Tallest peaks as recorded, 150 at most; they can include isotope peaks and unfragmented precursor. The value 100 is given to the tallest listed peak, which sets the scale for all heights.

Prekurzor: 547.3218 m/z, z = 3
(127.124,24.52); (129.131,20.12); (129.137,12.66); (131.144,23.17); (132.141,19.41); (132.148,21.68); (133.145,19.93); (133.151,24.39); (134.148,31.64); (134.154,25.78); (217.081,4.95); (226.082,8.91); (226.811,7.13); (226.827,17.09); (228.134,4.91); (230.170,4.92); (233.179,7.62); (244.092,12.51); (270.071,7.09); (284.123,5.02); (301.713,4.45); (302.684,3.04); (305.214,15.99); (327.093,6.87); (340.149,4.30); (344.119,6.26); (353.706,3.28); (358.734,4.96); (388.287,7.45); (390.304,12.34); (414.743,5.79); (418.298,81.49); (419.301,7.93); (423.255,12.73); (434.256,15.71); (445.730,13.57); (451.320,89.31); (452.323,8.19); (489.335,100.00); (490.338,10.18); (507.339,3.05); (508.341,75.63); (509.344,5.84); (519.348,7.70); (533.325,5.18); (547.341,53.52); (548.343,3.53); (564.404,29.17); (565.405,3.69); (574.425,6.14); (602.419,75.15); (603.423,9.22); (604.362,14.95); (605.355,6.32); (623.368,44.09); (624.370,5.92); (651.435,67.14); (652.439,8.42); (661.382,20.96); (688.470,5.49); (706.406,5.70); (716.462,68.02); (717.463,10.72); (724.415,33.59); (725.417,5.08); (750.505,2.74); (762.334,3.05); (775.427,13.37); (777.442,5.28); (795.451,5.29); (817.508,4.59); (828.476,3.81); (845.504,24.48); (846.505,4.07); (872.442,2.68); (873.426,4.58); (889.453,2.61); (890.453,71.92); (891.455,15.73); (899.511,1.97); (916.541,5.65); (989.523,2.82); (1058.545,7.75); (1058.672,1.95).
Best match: [TMTpro]-IALNEATDGK[TMTpro]
Estimated confidence: confident, 99%
Chemical formula: C59[13C]14H124N14[15N]4O23 | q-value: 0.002
Matched peaks: 489.335 [b2]; 451.320 [y1]; 418.298 [b1]; 508.341 [y2]; 602.419 [b3]; 716.462 [b4]; 623.368 [y3]; 724.415 [y4]; 134.148 [reporter]; 134.154 [reporter]; 127.124 [reporter]; 845.504 [b5]; 133.151 [reporter]; 131.144 [reporter]; 132.148 [reporter]; 129.131 [reporter]; 133.145 [reporter]; 132.141 [reporter]; 305.214 [whole tag]; 129.137 [reporter]; 244.092 [internal NE]; 390.304 [a1]; 717.463 [b4 M+1]; 490.338 [b2 M+1]; 603.423 [b3 M+1]; 226.082 [internal NE-H2O]; 452.323 [y1 M+1]; 419.301 [b1 M+1]; 605.355 [y3-H2O]; 574.425 [a3]; 624.370 [y3 M+1]; 509.344 [y2 M+1]; 706.406 [y4-H2O]; 916.541 [b6]; 688.470 [a4]; 795.451 [y5]; 777.442 [y5-H2O]; 725.417 [y4 M+1]; 217.081 [internal TD]; 228.134 [internal LN]; 817.508 [a5]; 846.505 [b5 M+1]; 828.476 [b5-NH3]; 353.706 [y4-H2O++]; 899.511 [b6-NH3]

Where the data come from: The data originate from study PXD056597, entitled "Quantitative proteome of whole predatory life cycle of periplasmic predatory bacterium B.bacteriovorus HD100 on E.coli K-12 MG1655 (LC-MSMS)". Species sampled: Bdellovibrio bacteriovorus HD100. Recorded for this sample: strain: HD100 and K-12 MG1655; material: cell pellet; genotype: wild type; medium: Ca/HEPES buffer. The proteins were cleaved with trypsin. Measurements were performed with Orbitrap Fusion Lumos as the instrument.